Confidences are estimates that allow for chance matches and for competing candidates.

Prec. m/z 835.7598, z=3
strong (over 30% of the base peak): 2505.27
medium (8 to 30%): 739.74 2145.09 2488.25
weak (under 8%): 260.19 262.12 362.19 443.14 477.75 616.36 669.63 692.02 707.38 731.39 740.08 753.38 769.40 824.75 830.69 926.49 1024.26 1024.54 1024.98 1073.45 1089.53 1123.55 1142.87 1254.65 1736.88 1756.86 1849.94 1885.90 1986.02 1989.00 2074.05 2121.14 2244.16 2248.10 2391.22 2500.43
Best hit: NFVASHIANILNSEELDIQDLK plus a sodium ion in place of a proton (+21.982 Da), site not determined - tentative, 40%; or another sequence or form - tentative, 60%
Measured neutral mass: 2504.258 Da
Peak labels:
m/z 262.12: b2
m/z 477.75: b9²⁺
m/z 616.36: y5
m/z 731.39: y6
m/z 769.40: b7
m/z 1123.55: b20²⁺
m/z 1736.88: y15
m/z 1756.86: b16-H2O
m/z 1849.94: y16
m/z 2074.05: y18
m/z 2145.09: y19
m/z 2244.16: y20
m/z 2391.22: y21
m/z 2505.27: parent

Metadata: The biological material was derived from Homo sapiens. Proteolysis: trypsin. The instrument was timsTOF Pro. The software merged each recognised isotope cluster into one peak at charge 1.